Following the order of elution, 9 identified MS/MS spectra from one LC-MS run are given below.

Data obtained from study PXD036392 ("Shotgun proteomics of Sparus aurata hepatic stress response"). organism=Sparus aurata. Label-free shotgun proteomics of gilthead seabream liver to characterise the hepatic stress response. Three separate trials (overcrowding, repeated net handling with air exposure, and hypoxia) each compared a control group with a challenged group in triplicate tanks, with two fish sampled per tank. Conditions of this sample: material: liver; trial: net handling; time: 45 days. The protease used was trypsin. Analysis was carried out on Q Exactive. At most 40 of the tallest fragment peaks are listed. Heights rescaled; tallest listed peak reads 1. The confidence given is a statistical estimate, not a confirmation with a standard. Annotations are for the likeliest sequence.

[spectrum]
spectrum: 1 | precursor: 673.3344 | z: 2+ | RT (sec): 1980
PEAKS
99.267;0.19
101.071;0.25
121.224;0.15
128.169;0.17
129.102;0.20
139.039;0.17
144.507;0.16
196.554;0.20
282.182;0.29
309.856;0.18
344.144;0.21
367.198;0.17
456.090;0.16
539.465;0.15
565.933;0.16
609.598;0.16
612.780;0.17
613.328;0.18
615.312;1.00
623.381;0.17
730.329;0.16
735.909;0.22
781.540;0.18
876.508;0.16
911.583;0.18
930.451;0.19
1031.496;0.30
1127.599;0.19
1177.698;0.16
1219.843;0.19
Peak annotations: 615.312 = y5; 730.329 = y6; 930.451 = y8; 1031.496 = y9; 344.144 = int DEV; 101.071 = imm(Q)
Shortlist:
* VSQTTVDPDEVR: 90%
Calculated monoisotopic mass: 1344.6521 Da
Explained intensity: 33%
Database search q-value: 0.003

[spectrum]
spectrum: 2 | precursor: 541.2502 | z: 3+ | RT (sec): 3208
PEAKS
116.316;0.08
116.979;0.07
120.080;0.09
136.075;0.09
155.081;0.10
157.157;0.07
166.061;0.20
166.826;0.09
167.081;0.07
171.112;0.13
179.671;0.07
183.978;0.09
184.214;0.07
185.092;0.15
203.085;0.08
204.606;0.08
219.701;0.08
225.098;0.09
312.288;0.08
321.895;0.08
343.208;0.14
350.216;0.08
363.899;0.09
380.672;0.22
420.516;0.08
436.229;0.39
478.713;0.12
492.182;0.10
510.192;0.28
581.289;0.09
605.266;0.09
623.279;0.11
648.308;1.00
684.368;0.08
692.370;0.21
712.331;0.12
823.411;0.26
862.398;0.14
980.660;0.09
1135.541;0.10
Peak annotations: 436.229 = y3; 648.308 = y5; 862.398 = y7; 166.061 = b1; 510.192 = b4; 623.279 = b5; 380.672 = b6²⁺; 492.182 = b4-H2O; 605.266 = b5-H2O; 478.713 = b8-H2O²⁺; 225.098 = a2; 350.216 = int IHV; 120.080 = imm(F)
Shortlist:
* (fo)-HSEQIHVDPDNFR: 85%
* something else: 15%
Calculated monoisotopic mass: 1620.7281 Da
Explained intensity: 51%
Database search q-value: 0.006

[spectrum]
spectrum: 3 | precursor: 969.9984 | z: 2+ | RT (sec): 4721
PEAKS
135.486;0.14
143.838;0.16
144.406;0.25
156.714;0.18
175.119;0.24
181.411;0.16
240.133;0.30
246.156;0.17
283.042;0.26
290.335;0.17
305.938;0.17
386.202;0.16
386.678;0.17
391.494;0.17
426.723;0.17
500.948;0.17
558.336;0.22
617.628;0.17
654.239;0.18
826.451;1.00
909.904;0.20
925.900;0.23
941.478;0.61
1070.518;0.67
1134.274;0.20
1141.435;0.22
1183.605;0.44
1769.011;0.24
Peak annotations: 175.119 = y1; 246.156 = y2; 558.336 = y5; 826.451 = y8; 941.478 = y9; 1070.518 = y10; 1183.605 = y11; 240.133 = b3-H2O; 386.202 = int GSLQ
Shortlist:
* IGSLQEQLEN(deam)GPNAQLAR: 90%
Calculated monoisotopic mass: 1937.9807 Da
Explained intensity: 51%
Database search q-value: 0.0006

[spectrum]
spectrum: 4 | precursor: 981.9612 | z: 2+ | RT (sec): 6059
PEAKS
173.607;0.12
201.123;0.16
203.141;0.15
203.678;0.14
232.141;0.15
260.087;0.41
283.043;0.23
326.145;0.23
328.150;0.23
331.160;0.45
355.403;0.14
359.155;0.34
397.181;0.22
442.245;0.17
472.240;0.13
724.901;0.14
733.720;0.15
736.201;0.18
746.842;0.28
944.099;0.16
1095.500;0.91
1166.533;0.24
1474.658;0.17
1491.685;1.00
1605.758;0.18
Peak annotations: 232.141 = y2; 1095.500 = y9; 1166.533 = y10; 1491.685 = y13; 260.087 = b3; 359.155 = b4; 472.240 = b5; 1474.658 = y13-NH3; 331.160 = a4; 201.123 = int VT; 326.145 = int PNN; 397.181 = int PNNA
Shortlist:
* SGDVLPNNAPC(cam)YVTGWGR: 90%
Calculated monoisotopic mass: 1961.9054 Da
Explained intensity: 66%
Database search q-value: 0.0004

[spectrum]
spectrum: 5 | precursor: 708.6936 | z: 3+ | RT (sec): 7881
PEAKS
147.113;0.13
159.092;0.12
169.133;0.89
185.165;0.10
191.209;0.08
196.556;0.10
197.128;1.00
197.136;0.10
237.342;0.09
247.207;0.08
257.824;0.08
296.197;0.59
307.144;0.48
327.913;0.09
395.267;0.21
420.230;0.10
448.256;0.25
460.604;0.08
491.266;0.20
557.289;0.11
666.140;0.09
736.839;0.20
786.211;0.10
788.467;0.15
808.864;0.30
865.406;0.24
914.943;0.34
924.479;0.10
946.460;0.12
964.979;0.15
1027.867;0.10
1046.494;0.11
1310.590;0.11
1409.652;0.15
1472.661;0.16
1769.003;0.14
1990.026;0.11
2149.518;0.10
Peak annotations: 147.113 = y1; 307.144 = y2; 420.230 = y3; 491.266 = y4; 1046.494 = y8; 1472.661 = y12; 736.839 = y12²⁺; 808.864 = y14²⁺; 865.406 = y15²⁺; 914.943 = y16²⁺; 197.128 = b2; 296.197 = b3; 395.267 = b4; 169.133 = a2
Shortlist:
* VPVVLGSPDDVQEYLAIC(cam)K with a sodium ion in place of a proton (+21.982 Da) (unlocalised): 90%

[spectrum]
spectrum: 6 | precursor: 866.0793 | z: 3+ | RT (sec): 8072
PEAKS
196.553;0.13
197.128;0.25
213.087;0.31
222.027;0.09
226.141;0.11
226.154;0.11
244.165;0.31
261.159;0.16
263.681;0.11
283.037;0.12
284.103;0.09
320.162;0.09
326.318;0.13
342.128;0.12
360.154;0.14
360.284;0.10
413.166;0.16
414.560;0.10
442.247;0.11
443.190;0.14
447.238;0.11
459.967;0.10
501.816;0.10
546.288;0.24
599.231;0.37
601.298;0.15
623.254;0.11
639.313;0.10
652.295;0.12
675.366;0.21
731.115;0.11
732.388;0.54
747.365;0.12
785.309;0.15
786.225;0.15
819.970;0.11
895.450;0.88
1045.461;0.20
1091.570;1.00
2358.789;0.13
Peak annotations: 244.165 = y2; 675.366 = y6; 732.388 = y7; 895.450 = y8; 1091.570 = y10; 546.288 = y10²⁺; 261.159 = b2; 447.238 = b3; 1045.461 = b9; 226.154 = y2-H2O; 197.128 = int PV; 213.087 = int PD; 320.162 = int VYG; 342.128 = int PED; 360.154 = int PDF; 413.166 = int PEDA; 599.231 = int PEDAGE
Shortlist:
* FIWPEDAGEPDFTPVYGTTQTPK: 90%
Calculated monoisotopic mass: 2595.2169 Da
Explained intensity: 66%
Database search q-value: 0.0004

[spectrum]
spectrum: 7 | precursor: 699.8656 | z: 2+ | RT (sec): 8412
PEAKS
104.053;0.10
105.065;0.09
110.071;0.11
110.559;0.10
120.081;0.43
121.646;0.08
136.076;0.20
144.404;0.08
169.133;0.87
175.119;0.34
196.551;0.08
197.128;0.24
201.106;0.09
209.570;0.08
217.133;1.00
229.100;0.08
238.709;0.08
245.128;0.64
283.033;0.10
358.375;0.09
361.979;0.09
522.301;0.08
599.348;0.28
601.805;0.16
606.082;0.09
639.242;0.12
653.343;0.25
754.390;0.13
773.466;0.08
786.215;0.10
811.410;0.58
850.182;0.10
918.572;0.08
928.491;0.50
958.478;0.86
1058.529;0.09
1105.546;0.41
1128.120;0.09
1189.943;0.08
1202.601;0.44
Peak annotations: 175.119 = y1; 522.301 = y4; 653.343 = y5; 754.390 = y6; 811.410 = y7; 958.478 = y8; 1105.546 = y9; 1202.601 = y10; 601.805 = y10²⁺; 197.128 = b2; 169.133 = a2; 217.133 = int PF-CO; 245.128 = int PF; 104.053 = imm(M); 120.081 = imm(F); 136.076 = imm(Y)
Shortlist:
* PVPFFGTMLAYR: 99%
Calculated monoisotopic mass: 1397.7166 Da
Explained intensity: 71%
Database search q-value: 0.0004

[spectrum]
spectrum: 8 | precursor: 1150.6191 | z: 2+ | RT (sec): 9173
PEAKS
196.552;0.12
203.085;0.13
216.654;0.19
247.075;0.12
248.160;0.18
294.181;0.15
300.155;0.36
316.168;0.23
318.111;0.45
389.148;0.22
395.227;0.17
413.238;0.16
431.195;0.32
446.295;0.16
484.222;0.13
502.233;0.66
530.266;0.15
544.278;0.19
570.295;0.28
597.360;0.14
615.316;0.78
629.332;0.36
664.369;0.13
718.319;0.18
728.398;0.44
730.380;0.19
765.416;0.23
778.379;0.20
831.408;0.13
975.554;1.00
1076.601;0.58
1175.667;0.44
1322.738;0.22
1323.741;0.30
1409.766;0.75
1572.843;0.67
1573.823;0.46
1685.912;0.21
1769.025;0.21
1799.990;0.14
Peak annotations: 248.160 = y2; 446.295 = y4; 664.369 = y6; 765.416 = y7; 975.554 = y9; 1076.601 = y10; 1175.667 = y11; 1322.738 = y12; 1409.766 = y13; 1572.843 = y14; 1685.912 = y15; 300.155 = b3; 431.195 = b4; 502.233 = b5; 615.316 = b6; 728.398 = b7; 484.222 = b5-H2O; 203.085 = int MA; 247.075 = int DM; 316.168 = int MAL; 318.111 = int DMA; 413.238 = int TPLT; 530.266 = int PLTSM; 629.332 = int PLTSMV; 1323.741 = y12 iso1
Shortlist:
* ALDMALLYSFVTPLTSMVVTK: 99%
Calculated monoisotopic mass: 2299.2208 Da
Explained intensity: 76%
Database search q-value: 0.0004

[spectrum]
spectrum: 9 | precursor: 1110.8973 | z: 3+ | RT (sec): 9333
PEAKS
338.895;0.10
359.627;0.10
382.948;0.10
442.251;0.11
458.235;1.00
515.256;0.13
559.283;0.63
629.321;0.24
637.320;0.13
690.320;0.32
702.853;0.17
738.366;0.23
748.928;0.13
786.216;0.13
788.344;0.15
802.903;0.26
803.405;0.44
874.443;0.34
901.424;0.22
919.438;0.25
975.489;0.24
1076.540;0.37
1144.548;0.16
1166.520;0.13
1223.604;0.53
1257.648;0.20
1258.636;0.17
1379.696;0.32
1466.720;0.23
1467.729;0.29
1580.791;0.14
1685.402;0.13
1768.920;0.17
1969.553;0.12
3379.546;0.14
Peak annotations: 458.235 = y4; 559.283 = y5; 690.320 = y6; 803.405 = y7; 874.443 = y8; 975.489 = y9; 1076.540 = y10; 1223.604 = y11; 1379.696 = y13; 1466.720 = y14; 919.438 = b8; 1144.548 = b10; 637.320 = b6-H2O; 738.366 = b7-H2O; 901.424 = b8-H2O; 1467.729 = y14 iso1
Shortlist:
* TPDDILTYPQLFAAGM(ox)LSGVFTTAIMTPGER via the M+1 peak: 90%
Calculated monoisotopic mass: 3328.6360 Da
Explained intensity: 67%
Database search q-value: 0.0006